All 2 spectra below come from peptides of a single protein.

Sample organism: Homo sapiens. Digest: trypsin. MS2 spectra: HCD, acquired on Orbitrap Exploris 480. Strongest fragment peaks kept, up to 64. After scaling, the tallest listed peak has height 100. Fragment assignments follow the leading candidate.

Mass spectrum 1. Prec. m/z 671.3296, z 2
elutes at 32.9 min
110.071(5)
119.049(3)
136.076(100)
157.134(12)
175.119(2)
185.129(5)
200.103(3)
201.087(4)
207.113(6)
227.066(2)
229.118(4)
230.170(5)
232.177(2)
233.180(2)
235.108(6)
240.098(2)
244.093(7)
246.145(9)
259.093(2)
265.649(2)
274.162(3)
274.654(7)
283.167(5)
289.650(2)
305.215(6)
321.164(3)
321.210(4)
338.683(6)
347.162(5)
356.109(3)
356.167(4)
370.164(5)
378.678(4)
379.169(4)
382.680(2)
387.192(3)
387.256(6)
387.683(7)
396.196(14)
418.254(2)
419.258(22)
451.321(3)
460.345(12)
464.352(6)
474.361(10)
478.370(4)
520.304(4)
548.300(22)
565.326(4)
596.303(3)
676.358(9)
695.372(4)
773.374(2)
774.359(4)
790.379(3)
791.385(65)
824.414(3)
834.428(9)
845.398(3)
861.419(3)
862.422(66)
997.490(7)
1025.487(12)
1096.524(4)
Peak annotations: 246.145 = y2 +IN; 419.258 = b1 +(tmtpro)-N; 548.300 = b2 +E; 676.358 = b3 +Q; 791.385 = b4 +D; 862.422 = b5 +A; 1025.487 = b6 +Y; 1096.524 = b7 +A; 229.118 = y2-NH3; 773.374 = b4-H2O; 774.359 = b4-NH3; 845.398 = b5-NH3; 520.304 = a2; 834.428 = a5; 997.490 = a6; 157.134 = AI-CO internal; 185.129 = AI internal; 207.113 = AY-CO internal; 235.108 = AY internal; 244.093 = QD internal; 136.076 = imm. Y; 305.215 = intact tag
Likeliest peptide: (tmtpro)-NEQDAYAIN
Chance of being right: 99%

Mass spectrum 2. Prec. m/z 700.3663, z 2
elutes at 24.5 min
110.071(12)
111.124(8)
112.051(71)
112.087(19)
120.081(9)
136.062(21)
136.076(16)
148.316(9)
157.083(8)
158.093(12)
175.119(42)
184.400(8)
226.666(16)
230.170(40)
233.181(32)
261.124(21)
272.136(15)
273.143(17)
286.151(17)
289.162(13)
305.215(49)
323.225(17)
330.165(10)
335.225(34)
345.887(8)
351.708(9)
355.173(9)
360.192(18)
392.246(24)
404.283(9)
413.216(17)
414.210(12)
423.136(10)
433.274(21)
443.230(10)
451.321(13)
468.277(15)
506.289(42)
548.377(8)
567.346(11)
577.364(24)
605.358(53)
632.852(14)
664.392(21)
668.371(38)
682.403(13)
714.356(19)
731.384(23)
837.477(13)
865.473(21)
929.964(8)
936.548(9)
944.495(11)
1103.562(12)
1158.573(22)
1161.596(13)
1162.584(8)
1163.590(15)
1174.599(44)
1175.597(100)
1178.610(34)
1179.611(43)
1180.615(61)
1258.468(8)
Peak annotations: 175.119 = y1 +R; 289.162 = y2 +N; 392.246 = b1 +(tmtpro)-S; 506.289 = b2 +N; 605.358 = b3 +V; 865.473 = b5 +PY; 158.093 = y1-NH3; 272.136 = y2-NH3; 731.384 = y6-CH4SO; 944.495 = y8-CH4SO; 577.364 = a3; 837.477 = a5; 668.371 = precursor-CH4SO++; 112.087 = imm. R-NH3; 136.076 = imm. Y; 305.215 = intact tag
Likeliest peptide: (tmtpro)-SNVPYVM(ox)NR
Chance of being right: 99%

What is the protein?
Acetyl-CoA acetyltransferase, mitochondrial (ACAT1, P24752).

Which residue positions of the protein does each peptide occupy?
SNVPYVMNR (157-165), NEQDAYAIN (209-217).

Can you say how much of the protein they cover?
In residues: 18 of 427, or 4%.